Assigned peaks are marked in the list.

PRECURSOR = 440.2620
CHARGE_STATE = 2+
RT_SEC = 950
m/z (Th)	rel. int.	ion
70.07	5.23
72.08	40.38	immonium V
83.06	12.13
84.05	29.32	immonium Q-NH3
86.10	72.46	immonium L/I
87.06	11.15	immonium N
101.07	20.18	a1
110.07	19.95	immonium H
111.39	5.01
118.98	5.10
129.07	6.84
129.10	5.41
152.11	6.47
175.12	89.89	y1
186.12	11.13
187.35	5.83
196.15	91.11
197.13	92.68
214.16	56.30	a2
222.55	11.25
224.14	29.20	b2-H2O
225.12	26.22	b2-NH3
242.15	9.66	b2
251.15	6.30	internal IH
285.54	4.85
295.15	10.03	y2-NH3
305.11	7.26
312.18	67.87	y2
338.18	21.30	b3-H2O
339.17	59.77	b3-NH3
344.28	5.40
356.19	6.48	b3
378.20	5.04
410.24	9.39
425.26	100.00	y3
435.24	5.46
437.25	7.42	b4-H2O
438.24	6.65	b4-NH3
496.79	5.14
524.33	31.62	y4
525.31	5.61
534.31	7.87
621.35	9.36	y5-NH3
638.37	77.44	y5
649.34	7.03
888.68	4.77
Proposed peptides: {"QLNVIHR": "high, 99%"}
PTMs: none | Chemical formula: C38H66N14O10 | Mass error: +0.9 ppm | Share of listed intensity explained: 71% | Bond coverage: 5 of 6 | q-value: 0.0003 | Protein: Ribosomal protein L15 (SMACR_02458, A0A8S8ZS62) | Residues: 32-38 | Taxon: Sordaria macrospora | Residues whose order the peaks leave open: Q1-L2

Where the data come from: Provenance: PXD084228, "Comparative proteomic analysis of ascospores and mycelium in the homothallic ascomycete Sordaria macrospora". Species: Sordaria macrospora. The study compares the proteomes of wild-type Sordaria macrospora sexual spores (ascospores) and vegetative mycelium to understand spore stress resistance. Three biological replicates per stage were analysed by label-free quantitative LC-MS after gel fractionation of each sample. Experimental condition: genotype: wild type; medium: SWG medium. For digestion, trypsin was used. The mass spectrometer used was Q Exactive HF, with HCD as the fragmentation method.